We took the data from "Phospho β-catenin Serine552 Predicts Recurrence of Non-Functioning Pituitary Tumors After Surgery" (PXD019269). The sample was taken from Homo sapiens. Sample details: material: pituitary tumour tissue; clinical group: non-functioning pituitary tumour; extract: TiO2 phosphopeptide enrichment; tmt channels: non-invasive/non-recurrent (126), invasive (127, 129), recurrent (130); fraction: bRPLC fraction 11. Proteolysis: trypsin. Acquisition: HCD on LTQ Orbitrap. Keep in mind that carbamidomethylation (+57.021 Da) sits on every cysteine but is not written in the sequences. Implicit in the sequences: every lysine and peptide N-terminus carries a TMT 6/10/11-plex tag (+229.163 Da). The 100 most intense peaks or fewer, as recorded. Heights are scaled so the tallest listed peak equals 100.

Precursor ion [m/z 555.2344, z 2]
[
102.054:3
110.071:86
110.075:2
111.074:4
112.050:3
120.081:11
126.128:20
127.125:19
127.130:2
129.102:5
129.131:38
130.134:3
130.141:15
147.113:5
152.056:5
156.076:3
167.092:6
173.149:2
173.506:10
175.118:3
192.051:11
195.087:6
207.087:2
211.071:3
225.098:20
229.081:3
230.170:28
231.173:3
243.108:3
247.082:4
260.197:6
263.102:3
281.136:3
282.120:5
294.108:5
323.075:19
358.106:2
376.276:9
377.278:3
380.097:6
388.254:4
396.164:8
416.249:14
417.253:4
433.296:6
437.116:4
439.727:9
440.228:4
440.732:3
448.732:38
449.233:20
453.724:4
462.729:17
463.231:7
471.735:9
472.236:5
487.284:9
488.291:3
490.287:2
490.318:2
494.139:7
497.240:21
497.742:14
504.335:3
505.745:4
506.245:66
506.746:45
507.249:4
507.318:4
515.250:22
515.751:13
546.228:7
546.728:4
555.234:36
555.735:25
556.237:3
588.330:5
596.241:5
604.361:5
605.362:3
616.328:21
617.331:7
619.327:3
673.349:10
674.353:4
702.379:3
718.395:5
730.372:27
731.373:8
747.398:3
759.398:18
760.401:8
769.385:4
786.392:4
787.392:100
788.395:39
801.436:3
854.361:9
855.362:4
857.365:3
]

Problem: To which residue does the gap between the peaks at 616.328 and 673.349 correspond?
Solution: That is a gap of 57.021, so it matches glycine (G) (residue mass 57.021).

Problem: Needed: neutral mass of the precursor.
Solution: Take the m/z, subtract 1.00728, multiply what remains by 2, and you get 1108.454 Da.

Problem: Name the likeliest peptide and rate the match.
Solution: WAEGGGHS[Phospho] [high]

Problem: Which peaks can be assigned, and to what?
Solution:
mz,ion
787.392,b6
110.071,imm. H
506.245,prec-H3PO4 2+
506.746,prec-H3PO4 2+ isotope
788.395,b6 isotope
129.131,reporter ion
555.234,prec 2+
230.170,whole tag
730.372,b5
555.735,prec 2+ isotope
616.328,b3
126.128,reporter ion
225.098,y2-H3PO4
323.075,y2
127.125,reporter ion
759.398,a6
462.729,b7 2+
130.141,reporter ion
416.249,b1
673.349,b4
487.284,b2
396.164,y5-H3PO4
731.373,b5 isotope
760.401,a6 isotope
463.231,b7 2+ isotope
617.331,b3 isotope
546.228,prec-H2O 2+
494.139,y5
167.092,internal GH-CO
380.097,y3
195.087,internal GH
588.330,a3
596.241,y7-H3PO4
282.120,y3-H3PO4
546.728,prec-H2O 2+ isotope
437.116,y4
769.385,b6-H2O
507.249,prec-H3PO4 2+ 2nd isotope
453.724,b7-H2O 2+
674.353,b4 isotope
388.254,a1
111.074,imm. H isotope
417.253,b1 isotope
702.379,a5
556.237,prec 2+ 2nd isotope
130.134,reporter ion
102.054,imm. E
231.173,whole tag isotope
263.102,y6-H3PO4 2+
488.291,b2 isotope
127.130,reporter ion

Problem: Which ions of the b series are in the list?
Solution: b1, b2, b3, b4, b5, b6 and b7.

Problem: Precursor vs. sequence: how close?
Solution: Referenced to the computed m/z of 555.2344, the error is +0.1 ppm.